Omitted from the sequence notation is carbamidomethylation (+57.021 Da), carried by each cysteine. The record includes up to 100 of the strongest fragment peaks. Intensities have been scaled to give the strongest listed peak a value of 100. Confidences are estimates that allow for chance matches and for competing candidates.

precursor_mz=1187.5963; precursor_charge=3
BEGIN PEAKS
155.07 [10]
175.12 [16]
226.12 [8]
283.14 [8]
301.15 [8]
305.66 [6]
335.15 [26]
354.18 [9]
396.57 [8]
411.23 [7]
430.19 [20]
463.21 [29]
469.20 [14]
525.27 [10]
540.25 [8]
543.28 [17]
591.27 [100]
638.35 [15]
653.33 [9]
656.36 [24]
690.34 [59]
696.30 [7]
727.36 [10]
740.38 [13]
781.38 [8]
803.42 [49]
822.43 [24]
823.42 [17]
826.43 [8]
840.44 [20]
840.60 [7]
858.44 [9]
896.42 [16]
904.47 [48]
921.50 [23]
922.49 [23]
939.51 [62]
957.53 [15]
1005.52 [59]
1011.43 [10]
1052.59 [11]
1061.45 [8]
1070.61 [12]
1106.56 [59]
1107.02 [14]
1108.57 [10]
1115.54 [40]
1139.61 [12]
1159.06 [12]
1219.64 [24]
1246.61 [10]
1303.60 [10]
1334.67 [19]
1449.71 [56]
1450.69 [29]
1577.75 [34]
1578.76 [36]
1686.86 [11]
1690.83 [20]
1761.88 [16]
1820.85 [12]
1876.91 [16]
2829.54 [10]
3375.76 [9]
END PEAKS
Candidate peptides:
1. NSVELLTTVLSSSPQQDALQDDLTTTLVQQCR 0.99
PTMs: only the fixed ones
Share of listed intensity explained: 76%
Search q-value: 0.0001
Protein match: TOM1-like protein 2 (LOC107817777, A0A1S4CDB0)
Position in protein: 237-268
Precursor neutral mass: 3559.767 Da
Residues whose order the peaks leave open: N1-V3, T7-V9, P14-Q16
Fragment annotation:
| m/z | ion |
|---|---|
| 175.12 | y1 |
| 335.15 | y2 |
| 463.21 | y3 |
| 591.27 | y4 |
| 690.34 | y5 |
| 803.42 | y6 |
| 904.47 | y7 |
| 1005.52 | y8 |
| 1106.56 | y9 |
| 1219.64 | y10 |
| 1334.67 | y11 |
| 1449.71 | y12 |
| 1577.75 | y13 |
| 1690.83 | y14 |
| 1761.88 | y15 |
| 1876.91 | y16 |
| 1115.54 | y19^2 |
| 1159.06 | y20^2 |
| 301.15 | b3 |
| 430.19 | b4 |
| 543.28 | b5 |
| 656.36 | b6 |
| 957.53 | b9 |
| 1070.61 | b10 |
| 1107.02 | y19-17^2 |
| 283.14 | b3-18 |
| 525.27 | b5-18 |
| 638.35 | b6-18 |
| 740.38 | b7-17 |
| 840.44 | b8-18 |
| 939.51 | b9-18 |
| 1052.59 | b10-18 |
| 226.12 | PQ internal |
| 354.18 | PQQ internal |
| 469.20 | PQQD internal |
| 653.33 | PQQDAL internal |
| 1578.76 | y13 isotope |

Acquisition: Origin (species): Nicotiana benthamiana. The sample: material: leaf; treatment: biotin labelling; extract: streptavidin enrichment of biotinylated proteins. The enzyme used for digestion was trypsin. Instrument: Q Exactive, HCD.